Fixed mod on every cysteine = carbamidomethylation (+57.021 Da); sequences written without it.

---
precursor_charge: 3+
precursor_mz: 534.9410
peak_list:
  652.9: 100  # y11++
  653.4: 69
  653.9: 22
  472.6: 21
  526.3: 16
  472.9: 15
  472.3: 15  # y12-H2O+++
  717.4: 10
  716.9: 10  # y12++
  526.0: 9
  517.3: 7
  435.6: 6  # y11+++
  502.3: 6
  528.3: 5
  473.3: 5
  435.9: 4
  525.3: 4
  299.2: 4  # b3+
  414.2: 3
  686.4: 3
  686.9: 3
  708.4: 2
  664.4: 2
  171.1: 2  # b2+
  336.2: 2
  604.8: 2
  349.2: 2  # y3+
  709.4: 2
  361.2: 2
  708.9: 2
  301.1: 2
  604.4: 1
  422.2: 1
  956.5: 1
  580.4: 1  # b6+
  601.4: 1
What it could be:
  GLQPLAERHHDSSR, 99%
PTMs: none
Formula: C66H107N25O22
Calculated monoisotopic mass: 1601.8023 Da
Explained intensity: 38%
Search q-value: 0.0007

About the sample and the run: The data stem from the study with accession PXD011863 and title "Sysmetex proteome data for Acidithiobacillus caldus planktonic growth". organism=Acidithiobacillus caldus. The sample was digested using trypsin. Measurements were performed with LTQ Orbitrap Elite as the instrument. Fragment tolerance: 0.5 m/z.